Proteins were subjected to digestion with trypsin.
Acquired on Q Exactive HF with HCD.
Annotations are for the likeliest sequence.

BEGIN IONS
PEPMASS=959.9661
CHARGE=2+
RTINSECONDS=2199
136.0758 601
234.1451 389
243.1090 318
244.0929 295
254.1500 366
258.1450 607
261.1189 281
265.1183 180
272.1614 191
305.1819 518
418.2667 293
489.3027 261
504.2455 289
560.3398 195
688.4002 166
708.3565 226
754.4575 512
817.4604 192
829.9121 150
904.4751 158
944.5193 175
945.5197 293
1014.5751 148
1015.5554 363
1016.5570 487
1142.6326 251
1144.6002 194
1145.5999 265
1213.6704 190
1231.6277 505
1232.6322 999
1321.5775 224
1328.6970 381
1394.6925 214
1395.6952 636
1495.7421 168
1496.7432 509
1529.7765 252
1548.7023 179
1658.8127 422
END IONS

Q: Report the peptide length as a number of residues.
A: 17 residues.

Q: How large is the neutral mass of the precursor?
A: The value is 1917.918 Da, the product of (m/z − 1.00728) and 2.

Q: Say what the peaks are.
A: 261.1189 y(2), 1321.5775 y(11), 1548.7023 y(13), 272.1614 b(3), 754.4575 b(7), 1014.5751 b(9), 1142.6326 b(10), 1213.6704 b(11), 1328.6970 b(12), 1529.7765 b(14), 1658.8127 b(15), 829.9121 b(15)²⁺, 243.1090 y(2)-H2O, 244.0929 y(2)-NH3, 254.1500 b(3)-H2O, 136.0758 imm(Y)

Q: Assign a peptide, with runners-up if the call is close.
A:
* GTIVNIRPYQADSNEQN (confidence 99%)

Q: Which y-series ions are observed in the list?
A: y2, y11 and y13.

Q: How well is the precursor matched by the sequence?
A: That is an error of -0.2 ppm, since the calculated m/z is 959.9663.

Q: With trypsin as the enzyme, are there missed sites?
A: Count: 0.